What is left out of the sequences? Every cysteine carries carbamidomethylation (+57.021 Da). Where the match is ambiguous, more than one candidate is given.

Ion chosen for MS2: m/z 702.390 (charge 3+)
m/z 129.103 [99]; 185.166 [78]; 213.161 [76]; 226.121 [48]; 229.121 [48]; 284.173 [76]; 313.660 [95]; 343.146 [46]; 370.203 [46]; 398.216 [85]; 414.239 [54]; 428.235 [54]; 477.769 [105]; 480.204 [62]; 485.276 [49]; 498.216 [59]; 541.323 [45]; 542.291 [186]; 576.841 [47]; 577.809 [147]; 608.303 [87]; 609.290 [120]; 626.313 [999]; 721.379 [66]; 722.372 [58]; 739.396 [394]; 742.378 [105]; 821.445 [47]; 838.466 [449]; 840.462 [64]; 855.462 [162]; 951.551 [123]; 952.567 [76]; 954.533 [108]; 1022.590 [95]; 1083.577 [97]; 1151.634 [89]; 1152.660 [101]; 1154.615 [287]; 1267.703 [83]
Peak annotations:
626.313	y5
838.466	y7
739.396	y6
1154.615	b10
542.291	b9²⁺
855.462	b7
577.809	b10²⁺
951.551	y8
609.290	y5-NH3
954.533	b8
477.769	b8²⁺
742.378	b6
129.103	y1-H2O
1083.577	b9
1022.590	y9
313.660	y5²⁺
1151.634	y10
398.216	y3
1267.703	b11
185.166	int(LV-CO)
284.173	y2
213.161	int(LV)
480.204	int(PMNH)
722.372	y6-NH3
428.235	b7²⁺
485.276	b4
229.121	int(VE)
226.121	b2-H2O
821.445	y7-NH3
370.203	y6²⁺
343.146	int(PMN)
Call: DKQIQELVEAIVLPMNHK
P(correct): 98%
PTMs: none
Chemical formula: C93H157N25O28S
Calculated monoisotopic mass: 2104.1351 Da
Bonds covered: 11 of 17
Protein match: 26S proteasome regulatory subunit 6A (PSMC3, P17980)
Position in protein: 192-209
Taxon: Homo sapiens
Observed mass: 2104.148 Da
Residues whose order the peaks leave open: D1-I4, Q5-E6, P14-M15, H17-K18

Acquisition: The biological source of the sample is Homo sapiens. Fragmentation | HCD.